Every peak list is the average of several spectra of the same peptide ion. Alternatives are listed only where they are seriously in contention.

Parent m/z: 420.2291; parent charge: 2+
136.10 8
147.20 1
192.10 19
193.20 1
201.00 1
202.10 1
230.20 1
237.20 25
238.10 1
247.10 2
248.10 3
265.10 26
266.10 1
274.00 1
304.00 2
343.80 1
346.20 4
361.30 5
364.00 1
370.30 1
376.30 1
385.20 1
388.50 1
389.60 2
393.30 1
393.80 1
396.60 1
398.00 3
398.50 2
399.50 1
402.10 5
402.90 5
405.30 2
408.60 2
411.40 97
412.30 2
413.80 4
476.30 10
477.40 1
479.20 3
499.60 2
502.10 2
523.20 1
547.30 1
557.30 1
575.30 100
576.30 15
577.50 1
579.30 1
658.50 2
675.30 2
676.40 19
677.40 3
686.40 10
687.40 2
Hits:
  YTVDLTK	0.99
Modified residues: none; Backbone bonds with an ion: 5 of 6; Protein's organism: Schizosaccharomyces pombe; Order not fixed by the main ion series: T6-K7
Explained peaks:
575.30,y5
411.40,precursor-H2O²⁺
265.10,b2
237.20,a2
676.40,y6
576.30,y5 isotope
476.30,y4
361.30,y3
346.20,b3-H2O
677.40,y6 isotope
248.10,y2
479.20,b4
247.10,b2-H2O
477.40,y4 isotope

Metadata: The biological material was derived from Schizosaccharomyces pombe. Note that fragmentation was by CID. Fragment masses are of low resolution, good to about 0.5 m/z.